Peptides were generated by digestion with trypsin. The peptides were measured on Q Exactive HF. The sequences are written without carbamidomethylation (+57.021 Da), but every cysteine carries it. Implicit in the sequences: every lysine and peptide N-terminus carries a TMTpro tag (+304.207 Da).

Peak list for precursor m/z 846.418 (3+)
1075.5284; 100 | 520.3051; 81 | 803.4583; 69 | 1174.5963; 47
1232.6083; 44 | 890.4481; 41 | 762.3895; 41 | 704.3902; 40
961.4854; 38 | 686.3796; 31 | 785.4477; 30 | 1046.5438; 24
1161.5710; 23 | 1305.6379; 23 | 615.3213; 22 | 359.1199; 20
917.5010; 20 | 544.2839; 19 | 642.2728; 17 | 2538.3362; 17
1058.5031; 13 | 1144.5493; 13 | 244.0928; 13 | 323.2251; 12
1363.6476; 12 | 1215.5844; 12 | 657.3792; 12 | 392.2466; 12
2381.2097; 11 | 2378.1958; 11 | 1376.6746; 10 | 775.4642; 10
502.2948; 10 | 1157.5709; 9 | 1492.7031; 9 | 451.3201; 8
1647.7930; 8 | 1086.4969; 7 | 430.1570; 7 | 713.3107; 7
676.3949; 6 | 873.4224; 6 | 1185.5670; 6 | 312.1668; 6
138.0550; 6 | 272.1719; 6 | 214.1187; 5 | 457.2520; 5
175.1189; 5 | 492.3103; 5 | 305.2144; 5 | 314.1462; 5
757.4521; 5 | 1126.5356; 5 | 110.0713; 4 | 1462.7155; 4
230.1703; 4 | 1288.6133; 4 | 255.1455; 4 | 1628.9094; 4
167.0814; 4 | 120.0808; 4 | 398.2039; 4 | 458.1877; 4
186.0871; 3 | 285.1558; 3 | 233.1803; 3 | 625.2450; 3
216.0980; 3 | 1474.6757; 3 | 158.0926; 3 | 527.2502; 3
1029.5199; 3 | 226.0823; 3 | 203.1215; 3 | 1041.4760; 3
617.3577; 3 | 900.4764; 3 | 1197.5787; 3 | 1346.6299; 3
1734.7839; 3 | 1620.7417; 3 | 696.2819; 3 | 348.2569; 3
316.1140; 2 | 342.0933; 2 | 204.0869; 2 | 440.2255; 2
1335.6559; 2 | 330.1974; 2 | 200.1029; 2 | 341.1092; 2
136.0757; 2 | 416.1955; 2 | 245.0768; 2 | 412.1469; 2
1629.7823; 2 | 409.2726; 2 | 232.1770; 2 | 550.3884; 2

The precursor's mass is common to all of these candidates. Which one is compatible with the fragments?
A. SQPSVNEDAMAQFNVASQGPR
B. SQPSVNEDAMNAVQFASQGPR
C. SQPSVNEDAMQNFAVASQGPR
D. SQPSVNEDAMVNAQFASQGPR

Chosen: D (SQPSVNEDAMVNAQFASQGPR). Ion matches (b and y): 20 for A, 23 for B, 20 for C and 26 for D.

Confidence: 99%
Fragment assignments:
- 175.1189: y1
- 272.1719: y2
- 457.2520: y4
- 544.2839: y5
- 615.3213: y6
- 762.3895: y7
- 890.4481: y8
- 961.4854: y9
- 1075.5284: y10
- 1174.5963: y11
- 1305.6379: y12
- 1376.6746: y13
- 1620.7417: y15
- 1734.7839: y16
- 392.2466: b1
- 520.3051: b2
- 617.3577: b3
- 704.3902: b4
- 803.4583: b5
- 917.5010: b6
- 1046.5438: b7
- 1161.5710: b8
- 1232.6083: b9
- 1363.6476: b10
- 1462.7155: b11
- 1647.7930: b13
- 158.0926: y1-NH3
- 255.1455: y2-NH3
- 312.1668: y3-NH3
- 440.2255: y4-NH3
- 873.4224: y8-NH3
- 1058.5031: y10-NH3
- 1157.5709: y11-NH3
- 1288.6133: y12-NH3
- 1474.6757: y14-NH3
- 502.2948: b2-H2O
- 686.3796: b4-H2O
- 785.4477: b5-H2O
- 900.4764: b6-NH3
- 1029.5199: b7-NH3
- 1144.5493: b8-NH3
- 1215.5844: b9-NH3
- 1346.6299: b10-NH3
- 1629.7823: b13-H2O
- 492.3103: a2
- 676.3949: a4
- 775.4642: a5
- 1335.6559: a10
- 186.0871: int. NA
- 200.1029: int. AQ
- 214.1187: int. VN
- 216.0980: int. SQ
- 226.0823: int. NE-H2O
- 244.0928: int. NE
- 245.0768: int. ED
- 285.1558: int. VNA
- 314.1462: int. NAQ
- 316.1140: int. EDA
- 341.1092: int. NED-H2O
- 359.1199: int. NED
- 398.2039: int. PSVN
- 416.1955: int. AMVN
- 430.1570: int. NEDA
- 458.1877: int. VNED
- 527.2502: int. PSVNE
- 642.2728: int. PSVNED
- 120.0808: F immonium
- 305.2144: cleaved tag